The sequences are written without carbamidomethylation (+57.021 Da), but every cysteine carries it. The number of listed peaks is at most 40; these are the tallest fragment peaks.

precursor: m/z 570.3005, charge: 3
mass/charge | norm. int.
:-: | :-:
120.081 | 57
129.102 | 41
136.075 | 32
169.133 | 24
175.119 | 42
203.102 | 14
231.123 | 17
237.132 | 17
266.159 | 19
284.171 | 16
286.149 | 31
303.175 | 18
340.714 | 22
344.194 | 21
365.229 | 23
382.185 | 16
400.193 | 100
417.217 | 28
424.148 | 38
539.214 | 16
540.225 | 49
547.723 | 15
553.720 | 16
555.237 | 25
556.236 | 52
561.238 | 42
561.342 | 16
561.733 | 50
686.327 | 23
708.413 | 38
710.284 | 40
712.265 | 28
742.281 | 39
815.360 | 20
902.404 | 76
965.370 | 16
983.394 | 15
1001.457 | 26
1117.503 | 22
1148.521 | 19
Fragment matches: 284.171 = y2 +HK, 286.149 = y5++ +MVG, 686.327 = y6 +D, 815.360 = y7 +E, 902.404 = y8 +S, 1001.457 = y9 +V, 1148.521 = y10 +F, 266.159 = b2 +KH, 365.229 = b3 +V, 561.342 = b5 +PV, 708.413 = b6 +F, 129.102 = y1-H2O, 344.194 = int PVF, 120.081 = imm F
Rank 1: KHVPVFVSEDMVGHK 99%
Modified residues: none
Formula: C77H121N21O21S
Error: +1.8 ppm
Share of listed intensity explained: 35%
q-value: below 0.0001
Species: Bacillus atrophaeus
Precursor neutral mass: 1707.880 Da
Residues the ladder does not order: K1-H2, P4-V5, M11-G13, H14-K15

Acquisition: Origin (species): Bacillus atrophaeus ATCC 9372. Experimental condition: strain: ATCC 9372; material: spores; extract: SDS-PAGE single band, trypsin digest. Digestion of the proteins employed trypsin. Instrument of acquisition: Q Exactive HF.